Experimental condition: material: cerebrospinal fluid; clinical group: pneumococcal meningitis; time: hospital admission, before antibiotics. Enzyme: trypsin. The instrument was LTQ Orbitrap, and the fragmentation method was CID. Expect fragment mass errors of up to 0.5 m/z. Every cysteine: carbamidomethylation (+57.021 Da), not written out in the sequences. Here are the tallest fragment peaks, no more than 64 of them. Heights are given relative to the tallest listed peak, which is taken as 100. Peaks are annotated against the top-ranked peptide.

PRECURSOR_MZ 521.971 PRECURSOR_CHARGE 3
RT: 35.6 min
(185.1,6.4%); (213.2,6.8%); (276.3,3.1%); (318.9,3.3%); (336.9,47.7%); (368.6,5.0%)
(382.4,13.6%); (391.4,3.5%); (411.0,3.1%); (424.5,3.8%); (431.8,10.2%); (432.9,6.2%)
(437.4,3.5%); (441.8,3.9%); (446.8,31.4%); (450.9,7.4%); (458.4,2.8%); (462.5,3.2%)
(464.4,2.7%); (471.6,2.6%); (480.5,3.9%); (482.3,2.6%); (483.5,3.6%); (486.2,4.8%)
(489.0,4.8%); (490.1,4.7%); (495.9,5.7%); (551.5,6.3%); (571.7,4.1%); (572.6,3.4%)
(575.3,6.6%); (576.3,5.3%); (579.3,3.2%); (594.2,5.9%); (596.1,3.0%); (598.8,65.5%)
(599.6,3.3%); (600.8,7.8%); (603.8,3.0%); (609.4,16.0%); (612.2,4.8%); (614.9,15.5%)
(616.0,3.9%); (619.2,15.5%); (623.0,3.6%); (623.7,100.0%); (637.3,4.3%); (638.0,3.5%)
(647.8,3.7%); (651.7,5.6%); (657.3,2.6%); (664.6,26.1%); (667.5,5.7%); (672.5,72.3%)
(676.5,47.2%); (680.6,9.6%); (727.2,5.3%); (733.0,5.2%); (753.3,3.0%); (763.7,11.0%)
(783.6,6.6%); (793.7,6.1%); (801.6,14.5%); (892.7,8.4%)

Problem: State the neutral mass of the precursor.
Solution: It comes to 1562.891 Da, via (m/z − 1.00728) × 3.

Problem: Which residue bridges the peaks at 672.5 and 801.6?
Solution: The gap is 129.1, which matches glutamate (E), residue mass 129.0.

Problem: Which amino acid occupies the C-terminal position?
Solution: Lysine, written K.

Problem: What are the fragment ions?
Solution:
672.5: y6
336.9: y6++
676.5: y12++
446.8: b8++
664.6: b6
801.6: y7
382.4: b7++
763.7: b7
892.7: b8
450.9: y8++
213.2: b2
575.3: y5
551.5: b5
733.0: y13++

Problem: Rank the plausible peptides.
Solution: {"VIKPLLVEPEGLEK": "secure"}

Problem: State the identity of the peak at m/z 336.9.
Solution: Identity of m/z 336.9: y6++ - the last 6 residues (PEGLEK), charge 2+.

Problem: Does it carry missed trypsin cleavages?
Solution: No.

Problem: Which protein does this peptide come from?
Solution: Alpha-2-macroglobulin (A2M, P01023), residues 899 to 912.

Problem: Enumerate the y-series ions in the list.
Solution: y5, y6, y7, y8, y12 and y13.